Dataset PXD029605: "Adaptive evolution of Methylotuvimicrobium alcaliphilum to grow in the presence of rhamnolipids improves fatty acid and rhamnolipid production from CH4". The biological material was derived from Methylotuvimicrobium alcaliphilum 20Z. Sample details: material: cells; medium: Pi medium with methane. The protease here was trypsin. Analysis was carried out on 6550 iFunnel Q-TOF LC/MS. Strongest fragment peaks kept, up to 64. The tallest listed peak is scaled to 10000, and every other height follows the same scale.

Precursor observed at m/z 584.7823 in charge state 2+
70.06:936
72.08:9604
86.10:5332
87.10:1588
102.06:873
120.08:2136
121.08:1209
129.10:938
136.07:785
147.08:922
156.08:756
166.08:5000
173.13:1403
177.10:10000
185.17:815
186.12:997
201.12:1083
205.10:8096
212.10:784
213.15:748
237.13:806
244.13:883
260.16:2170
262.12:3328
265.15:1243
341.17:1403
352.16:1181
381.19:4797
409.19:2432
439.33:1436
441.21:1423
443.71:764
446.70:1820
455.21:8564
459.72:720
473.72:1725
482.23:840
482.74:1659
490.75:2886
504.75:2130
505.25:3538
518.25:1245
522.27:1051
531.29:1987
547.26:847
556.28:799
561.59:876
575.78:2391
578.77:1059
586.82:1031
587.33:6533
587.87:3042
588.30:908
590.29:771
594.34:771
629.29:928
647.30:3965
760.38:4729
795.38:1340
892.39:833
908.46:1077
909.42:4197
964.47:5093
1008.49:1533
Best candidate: GFGFIEQEGGK
Probability: 0.99
Intensity explained: 42%; Bond coverage: 6 of 10; Protein match: Cold shock protein, RNA helicase co-factor, RNA co-chaperone (csp, G4T204); Location: 17-27; Species: Methylotuvimicrobium alcaliphilum; Order not fixed by the main ion series: Q7-K11
Ions assigned:
a(2) 177.10
b(2) 205.10
immonium L/I 86.10
y(9) 964.47
a(4) 381.19
y(7) 760.38
y(6) 647.30
b(3) 262.12
b(4) 409.19
precursor-18^2 575.78
immonium F 120.08
y(9)^2 482.74
y(5) 518.25
FGF internal 352.16
b(5) 522.27
y(1)-18 129.10
y(6)-18 629.29
y(3)-17 244.13
immonium E 102.06
y(10)^2 556.28